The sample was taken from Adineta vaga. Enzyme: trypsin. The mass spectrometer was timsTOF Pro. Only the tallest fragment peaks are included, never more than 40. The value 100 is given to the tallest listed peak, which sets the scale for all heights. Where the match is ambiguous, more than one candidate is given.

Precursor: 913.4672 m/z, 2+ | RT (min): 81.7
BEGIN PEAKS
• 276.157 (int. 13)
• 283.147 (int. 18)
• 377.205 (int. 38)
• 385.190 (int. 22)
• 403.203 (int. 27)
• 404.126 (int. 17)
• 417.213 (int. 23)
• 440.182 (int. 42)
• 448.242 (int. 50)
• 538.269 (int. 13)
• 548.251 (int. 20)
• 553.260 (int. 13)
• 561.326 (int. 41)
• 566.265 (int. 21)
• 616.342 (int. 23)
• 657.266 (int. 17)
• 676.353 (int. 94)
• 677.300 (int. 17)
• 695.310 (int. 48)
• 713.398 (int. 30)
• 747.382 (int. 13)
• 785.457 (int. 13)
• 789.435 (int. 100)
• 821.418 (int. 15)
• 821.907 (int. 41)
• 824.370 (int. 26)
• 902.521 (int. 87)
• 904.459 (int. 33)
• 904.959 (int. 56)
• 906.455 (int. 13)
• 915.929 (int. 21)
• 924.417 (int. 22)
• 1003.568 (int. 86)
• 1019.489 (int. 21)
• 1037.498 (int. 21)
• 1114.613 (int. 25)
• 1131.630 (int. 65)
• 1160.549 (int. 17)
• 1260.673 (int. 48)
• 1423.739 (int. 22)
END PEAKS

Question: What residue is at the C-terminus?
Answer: Lysine, symbol K.

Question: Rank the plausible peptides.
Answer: LAMSYEQTLLDIATEK
P(correct): 99%

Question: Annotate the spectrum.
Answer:
276.157: y2
377.205: y3
385.190: b4-H2O
403.203: b4
448.242: y4
538.269: a5
548.251: b5-H2O
561.326: y5
566.265: b5
676.353: y6
677.300: b6-H2O
695.310: b6
747.382: y13-NH3²⁺
789.435: y7
902.521: y8
904.459: prec-H2O²⁺
904.959: prec-NH3²⁺
924.417: b8
1003.568: y9
1019.489: b9-H2O
1037.498: b9
1114.613: y10-NH3
1131.630: y10
1260.673: y11
1423.739: y12

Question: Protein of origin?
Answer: Uncharacterized protein (EDS130_LOCUS3922, A0A813RDQ2, Adineta ricciae), residues 1790 to 1805 (not unique: other genes encoding it, 2).